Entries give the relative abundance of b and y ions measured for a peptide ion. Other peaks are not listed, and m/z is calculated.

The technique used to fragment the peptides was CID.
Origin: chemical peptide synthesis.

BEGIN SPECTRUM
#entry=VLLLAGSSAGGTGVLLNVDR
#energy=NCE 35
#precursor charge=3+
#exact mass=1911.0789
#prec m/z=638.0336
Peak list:
195.11 (1) (y3^2+)
213.16 (16) (b2)
252.13 (1) (y4^2+)
290.15 (6) (y2)
308.67 (5) (y5^2+)
326.24 (25) (b3)
365.22 (14) (y6^2+)
389.21 (7) (y3)
439.33 (22) (b4)
443.26 (4) (y8^2+)
503.26 (43) (y4)
510.36 (50) (b5)
522.30 (7) (y10^2+)
550.81 (5) (y11^2+)
567.39 (15) (b6)
586.33 (9) (y12^2+)
616.34 (100) (y5)
629.84 (76) (y13^2+)
654.42 (13) (b7)
673.36 (4) (y14^2+)
701.87 (10) (y15^2+)
729.43 (50) (y6)
737.39 (18) (y16^2+)
741.45 (13) (b8)
793.93 (11) (y17^2+)
812.49 (11) (b9)
828.49 (8) (y7)
850.47 (25) (y18^2+)
869.51 (7) (b10)
885.52 (7) (y8)
926.53 (2) (b11)
986.56 (1) (y9)
1027.58 (2) (b12)
1043.58 (1) (y10)
1084.60 (2) (b13)
1100.61 (4) (y11)
1171.64 (1) (y12)
1183.67 (2) (b14)
1296.75 (1) (b15)
1345.71 (1) (y14)
END SPECTRUM

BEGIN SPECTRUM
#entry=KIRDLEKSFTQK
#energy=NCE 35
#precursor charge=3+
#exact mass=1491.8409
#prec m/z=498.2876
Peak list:
147.11 (4) (y1)
199.65 (1) (b3^2+)
242.19 (1) (b2)
257.16 (7) (b4^2+)
262.15 (1) (y4^2+)
275.17 (3) (y2)
305.66 (3) (y5^2+)
313.70 (3) (b5^2+)
369.71 (30) (y6^2+)
376.22 (15) (y3)
378.22 (9) (b6^2+)
398.29 (7) (b3)
434.23 (16) (y7^2+)
442.27 (63) (b7^2+)
490.77 (27) (y8^2+)
513.31 (52) (b4)
523.29 (18) (y4)
548.29 (5) (y9^2+)
559.32 (8) (b9^2+)
610.32 (100) (y5)
626.34 (17) (y10^2+)
626.40 (17) (b5)
673.88 (31) (b11^2+)
682.88 (46) (y11^2+)
738.41 (40) (y6)
755.44 (34) (b6)
867.46 (5) (y7)
883.54 (4) (b7)
970.57 (1) (b8)
980.54 (2) (y8)
1095.57 (1) (y9)
1117.64 (1) (b9)
1218.68 (1) (b10)
END SPECTRUM

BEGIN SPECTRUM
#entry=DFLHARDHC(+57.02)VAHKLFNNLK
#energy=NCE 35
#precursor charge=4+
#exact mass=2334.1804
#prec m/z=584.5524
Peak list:
257.13 (1) (b4^2+)
260.20 (3) (y2)
263.10 (12) (b2)
292.85 (1) (y7^3+)
318.18 (1) (y5^2+)
331.49 (3) (b8^3+)
338.53 (1) (y8^3+)
362.21 (1) (y9^3+)
374.24 (3) (y3)
374.72 (3) (y6^2+)
376.19 (2) (b3)
395.24 (1) (y10^3+)
417.86 (1) (b10^3+)
428.21 (10) (b7^2+)
438.77 (21) (y7^2+)
441.54 (1) (b11^3+)
448.58 (3) (y11^3+)
487.23 (6) (b12^3+)
488.28 (9) (y4)
494.27 (10) (y12^3+)
496.74 (10) (b8^2+)
507.30 (7) (y8^2+)
513.25 (13) (b4)
529.92 (65) (b13^3+)
532.61 (8) (y13^3+)
542.82 (11) (y9^2+)
567.62 (42) (b14^3+)
584.28 (1) (b5)
584.64 (1) (y14^3+)
592.35 (3) (y10^2+)
608.32 (35) (y15^3+)
616.64 (7) (b15^3+)
626.29 (8) (b10^2+)
635.35 (26) (y5)
654.01 (100) (y16^3+)
654.66 (100) (b16^3+)
661.81 (12) (b11^2+)
672.37 (13) (y11^2+)
730.34 (40) (b12^2+)
730.37 (40) (b18^3+)
740.73 (12) (y18^3+)
740.90 (12) (y12^2+)
748.44 (43) (y6)
794.38 (7) (b13^2+)
798.41 (5) (y13^2+)
850.93 (2) (b14^2+)
855.41 (4) (b7)
876.46 (9) (y14^2+)
876.53 (9) (y7)
924.46 (3) (b15^2+)
992.47 (1) (b8)
1013.59 (2) (y8)
1038.50 (1) (b17^2+)
1084.63 (1) (y9)
1183.69 (1) (y10)
1251.57 (1) (b10)
1322.61 (1) (b11)
END SPECTRUM